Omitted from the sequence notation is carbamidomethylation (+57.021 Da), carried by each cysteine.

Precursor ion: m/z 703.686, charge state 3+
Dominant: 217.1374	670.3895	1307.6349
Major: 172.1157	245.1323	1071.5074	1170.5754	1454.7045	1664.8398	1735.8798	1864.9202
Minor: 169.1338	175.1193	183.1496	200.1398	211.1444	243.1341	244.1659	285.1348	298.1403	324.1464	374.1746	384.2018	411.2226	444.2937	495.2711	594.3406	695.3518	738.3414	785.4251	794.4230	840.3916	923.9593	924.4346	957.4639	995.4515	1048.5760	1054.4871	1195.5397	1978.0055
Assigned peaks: 175.1193 -> y1 +R | 444.2937 -> y4 +AVV | 670.3895 -> y6 +PE | 957.4639 -> y9 +GDD | 1071.5074 -> y10 +N | 1170.5754 -> y11 +V | 1307.6349 -> y12 +H | 1454.7045 -> y13 +F | 1664.8398 -> y15 +PI | 1735.8798 -> y16 +A | 1864.9202 -> y17 +E | 1978.0055 -> y18 +I | 245.1323 -> b2 +MI | 374.1746 -> b3 +E | 1054.4871 -> y10-NH3 | 923.9593 -> y17-H2O^2+ | 217.1374 -> a2 | 183.1496 -> internal-PI-CO | 211.1444 -> internal-PI | 243.1341 -> internal-IE | 285.1348 -> internal-FH | 298.1403 -> internal-EAP | 384.2018 -> internal-FHV | 411.2226 -> internal-IEAP | 495.2711 -> internal-PIFH | 594.3406 -> internal-PIFHV
Candidate sequences:
- MIEAPIFHVNGDDPEAVVR, probability 99%
Mods: none; Chemical formula: C93H145N25O29S; Calculated monoisotopic mass: 2108.0361 Da; Bond coverage: 12 of 18; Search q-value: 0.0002; Species: Streptomyces rimosus; Order not fixed by the main ion series: P5-I6, G11-D13, P14-E15, A16-V18

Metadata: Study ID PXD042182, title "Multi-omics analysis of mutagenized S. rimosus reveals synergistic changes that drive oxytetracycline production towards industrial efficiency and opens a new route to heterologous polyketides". The sample was obtained from Streptomyces rimosus subsp. rimosus. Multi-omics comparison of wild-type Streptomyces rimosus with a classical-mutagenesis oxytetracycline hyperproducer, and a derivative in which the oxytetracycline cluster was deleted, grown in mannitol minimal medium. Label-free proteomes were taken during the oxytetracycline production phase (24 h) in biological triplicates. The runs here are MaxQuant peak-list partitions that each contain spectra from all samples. Recorded for this sample: material: cells. The proteins had been digested by trypsin. For these measurements the instrument was Q Exactive HF. These are deconvoluted peaks, so an ion of higher charge, the precursor included, can appear at its 1+ m/z.